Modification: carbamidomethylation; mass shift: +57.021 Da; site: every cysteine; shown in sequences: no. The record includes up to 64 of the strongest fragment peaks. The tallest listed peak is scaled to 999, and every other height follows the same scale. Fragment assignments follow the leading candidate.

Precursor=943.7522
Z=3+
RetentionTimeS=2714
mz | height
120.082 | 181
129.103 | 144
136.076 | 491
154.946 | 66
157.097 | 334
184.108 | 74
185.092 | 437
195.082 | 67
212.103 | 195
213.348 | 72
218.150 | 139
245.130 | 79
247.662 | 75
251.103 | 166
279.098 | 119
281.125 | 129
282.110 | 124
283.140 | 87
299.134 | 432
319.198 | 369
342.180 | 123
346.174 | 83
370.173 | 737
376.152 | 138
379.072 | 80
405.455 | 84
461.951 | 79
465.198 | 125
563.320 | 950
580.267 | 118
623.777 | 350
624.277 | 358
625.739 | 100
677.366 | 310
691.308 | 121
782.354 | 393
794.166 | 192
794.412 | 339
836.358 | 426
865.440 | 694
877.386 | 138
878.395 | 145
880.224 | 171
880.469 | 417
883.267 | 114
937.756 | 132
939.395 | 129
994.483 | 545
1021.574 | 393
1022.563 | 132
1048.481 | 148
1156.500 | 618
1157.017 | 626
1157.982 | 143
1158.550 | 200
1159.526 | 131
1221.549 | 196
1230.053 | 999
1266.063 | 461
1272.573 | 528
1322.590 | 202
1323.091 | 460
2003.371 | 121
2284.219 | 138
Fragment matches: immonium F = 120.082 | y1-H2O = 129.103 | immonium Y = 136.076 | a2 = 157.097 | PN-CO internal = 184.108 | b2 = 185.092 | PN internal = 212.103 | y2 = 218.150 | PF internal = 245.130 | DY-CO internal = 251.103 | DY internal = 279.098 | b3-H2O = 281.125 | b3-NH3 = 282.110 | PNA internal = 283.140 | b3 = 299.134 | y3 = 319.198 | a4 = 342.180 | PFT internal = 346.174 | b4 = 370.173 | y5 = 563.320 | b11^2 = 623.777 | b11^2 13C = 624.277 | y6 = 677.366 | b14^2 = 836.358 | y8 = 865.440 | prec-NH3^3 = 937.756 | y9 = 994.483 | y17^2 = 1048.481 | y19^2 = 1156.500 | y20-NH3^2 = 1221.549 | y20^2 = 1230.053 | y11 = 1272.573 | y22^2 = 1322.590 | y22^2 13C = 1323.091
Putative IDs: {"SPNAFSENRQDYFDYESTNPFTAK selected as M+1": "90%"}
Modified residues: none
Molecular formula: C125H174N32O44
Calculated monoisotopic mass: 2827.2362 Da
Bonds covered: 14 of 23
Taxon: Homo sapiens
Observed mass: 2828.235 Da (M+1 peak)

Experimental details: Material from Homo sapiens was analysed. Proteins were subjected to digestion with trypsin. Frag. method: HCD.